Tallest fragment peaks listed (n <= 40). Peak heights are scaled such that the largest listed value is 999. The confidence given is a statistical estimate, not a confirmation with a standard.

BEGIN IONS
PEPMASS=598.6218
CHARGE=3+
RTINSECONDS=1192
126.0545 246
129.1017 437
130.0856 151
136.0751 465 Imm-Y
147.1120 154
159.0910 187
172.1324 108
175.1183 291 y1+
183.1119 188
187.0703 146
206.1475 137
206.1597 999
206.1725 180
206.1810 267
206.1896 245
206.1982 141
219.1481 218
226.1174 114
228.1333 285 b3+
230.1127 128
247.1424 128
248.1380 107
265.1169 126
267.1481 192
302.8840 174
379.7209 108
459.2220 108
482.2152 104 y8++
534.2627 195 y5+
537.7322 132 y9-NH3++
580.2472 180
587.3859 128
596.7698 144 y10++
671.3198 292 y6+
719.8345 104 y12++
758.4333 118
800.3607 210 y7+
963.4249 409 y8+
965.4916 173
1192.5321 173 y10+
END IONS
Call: GAVQFVTQYQ[Deamidated]HSSGQR
Match confidence: secure, 99%
Mods: deamidation on Q10
Precursor mass error: -3.2 ppm
Cleavages seen: 8 of 15
Protein match: Protein transport protein Sec23A (Sec23a, Q01405)
Protein's organism: Mus musculus
Order not fixed by the main ion series: G1-V3, F5-V6, T7-Q8, S12-Q15

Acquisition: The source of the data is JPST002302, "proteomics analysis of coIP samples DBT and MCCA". Source organism: Mus musculus. Conditions of this sample: treatment: anti-DBT antibody pull-down. Digestion of the proteins employed trypsin. The peptide ions were fragmented by HCD; the mass spectrometer was Q Exactive.